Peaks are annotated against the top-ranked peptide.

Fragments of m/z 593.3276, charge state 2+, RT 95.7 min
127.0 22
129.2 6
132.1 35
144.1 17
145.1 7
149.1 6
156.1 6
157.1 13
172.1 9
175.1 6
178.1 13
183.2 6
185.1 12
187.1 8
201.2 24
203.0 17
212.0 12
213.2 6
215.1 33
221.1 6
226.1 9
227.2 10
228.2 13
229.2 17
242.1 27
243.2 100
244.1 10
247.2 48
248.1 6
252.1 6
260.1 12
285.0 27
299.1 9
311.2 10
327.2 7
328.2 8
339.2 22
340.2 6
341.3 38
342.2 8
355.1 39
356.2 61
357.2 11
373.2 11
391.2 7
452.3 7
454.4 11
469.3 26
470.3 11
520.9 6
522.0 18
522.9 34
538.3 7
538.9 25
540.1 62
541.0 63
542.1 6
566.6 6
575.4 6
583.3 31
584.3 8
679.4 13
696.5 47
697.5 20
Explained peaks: 132.1: y1+ +L, 247.2: y2+ +D, 391.2: y4+ +GS, 172.1: b1+ +(cam)-N, 243.2: b2+ +A, 356.2: b3+ +L, 469.3: b4+ +L, 583.3: b5+ +N, 696.5: b6+ +L, 229.2: y2-H2O+, 373.2: y4-H2O+, 226.1: b2-NH3+, 339.2: b3-NH3+, 452.3: b4-NH3+, 679.4: b6-NH3+, 144.1: a1+, 215.1: a2+, 328.2: a3+, 357.2: b3+ 13C, 470.3: b4+ 13C, 697.5: b6+ 13C
Putative peptide: (cam)-NALLNLVGSDL
Probability: 80%
Precursor neutral mass: 1184.641 Da

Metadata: Digest: trypsin. MS2 fragmentation method: HCD. Low-resolution MS/MS; allow 0.5 m/z on fragment masses.